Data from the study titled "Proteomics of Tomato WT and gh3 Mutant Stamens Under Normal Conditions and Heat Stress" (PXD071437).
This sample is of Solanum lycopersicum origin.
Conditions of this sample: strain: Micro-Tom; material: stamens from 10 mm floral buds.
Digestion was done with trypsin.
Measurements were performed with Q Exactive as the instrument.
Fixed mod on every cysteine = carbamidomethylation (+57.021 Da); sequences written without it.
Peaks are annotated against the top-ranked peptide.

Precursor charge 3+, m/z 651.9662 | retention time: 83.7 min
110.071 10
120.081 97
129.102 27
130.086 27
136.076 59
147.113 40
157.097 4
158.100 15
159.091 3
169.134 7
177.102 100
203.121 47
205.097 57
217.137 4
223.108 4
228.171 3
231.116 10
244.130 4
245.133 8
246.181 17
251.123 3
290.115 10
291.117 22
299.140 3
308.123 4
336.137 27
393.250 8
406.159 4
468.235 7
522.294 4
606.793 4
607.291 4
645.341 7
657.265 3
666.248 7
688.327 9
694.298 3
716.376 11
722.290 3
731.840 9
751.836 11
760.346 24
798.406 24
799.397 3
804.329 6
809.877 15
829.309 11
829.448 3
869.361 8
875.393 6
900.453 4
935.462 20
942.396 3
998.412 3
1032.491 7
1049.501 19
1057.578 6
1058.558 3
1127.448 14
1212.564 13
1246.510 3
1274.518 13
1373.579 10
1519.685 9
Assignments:
- 110.071: imm H
- 120.081: imm F
- 129.102: y1-H2O
- 130.086: y1-NH3
- 136.076: imm Y
- 147.113: y1
- 157.097: int(VG)
- 177.102: a2
- 203.121: int(MV-CO)
- 205.097: b2
- 228.171: y2-H2O
- 231.116: int(MV)
- 244.130: int(VGS)
- 246.181: y2
- 290.115: int(GSY-H2O)
- 308.123: int(GSY)
- 336.137: b3
- 393.250: y3
- 406.159: int(FEE)
- 468.235: y7++
- 522.294: y4
- 606.793: y9++
- 607.291: y9++ M+1
- 688.327: y10++
- 731.840: y11++
- 751.836: y12-NH3++
- 760.346: y12++
- 798.406: y6
- 809.877: y13++
- 875.393: y14++
- 935.462: y7
- 1032.491: y8-NH3
- 1049.501: y8
- 1212.564: y9
- 1519.685: y12
Peptide: GFMVGSYYNHFEEFVK
Match confidence: secure, 99%
Formula: C93H124N20O25S; Precursor mass error: +0.0 ppm; Matched intensity: 79%; Bond coverage: 13 of 15